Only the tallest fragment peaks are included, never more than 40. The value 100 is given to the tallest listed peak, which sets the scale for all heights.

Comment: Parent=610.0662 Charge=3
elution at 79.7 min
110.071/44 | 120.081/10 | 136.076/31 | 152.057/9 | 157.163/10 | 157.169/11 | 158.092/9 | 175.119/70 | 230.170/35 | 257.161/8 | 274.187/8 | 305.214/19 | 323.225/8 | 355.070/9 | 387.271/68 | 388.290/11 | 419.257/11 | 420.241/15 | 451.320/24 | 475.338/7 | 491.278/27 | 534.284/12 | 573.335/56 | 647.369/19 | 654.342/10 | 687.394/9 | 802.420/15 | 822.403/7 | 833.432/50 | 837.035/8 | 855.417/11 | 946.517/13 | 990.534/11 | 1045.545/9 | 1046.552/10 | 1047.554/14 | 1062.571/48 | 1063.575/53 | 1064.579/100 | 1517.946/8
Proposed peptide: [TMTpro]-K[TMTpro]LVLNNSK[TMTpro] (confidence 0.55)
Annotation: {"451.32": "y1", "475.34": "b3 2+", "305.21": "tag ion"}
Likely also present: [TMTpro]-NLDADLVR (2+), giving y1 175.12, y2 274.19, y3 387.27, y5 573.34, b3 647.37, b5 833.43, b6 946.52

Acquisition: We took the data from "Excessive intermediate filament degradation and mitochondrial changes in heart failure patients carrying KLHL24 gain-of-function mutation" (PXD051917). Sample source (organism): Homo sapiens. Proteolytic enzyme: trypsin. How were the spectra acquired? On Orbitrap Exploris 480, using HCD.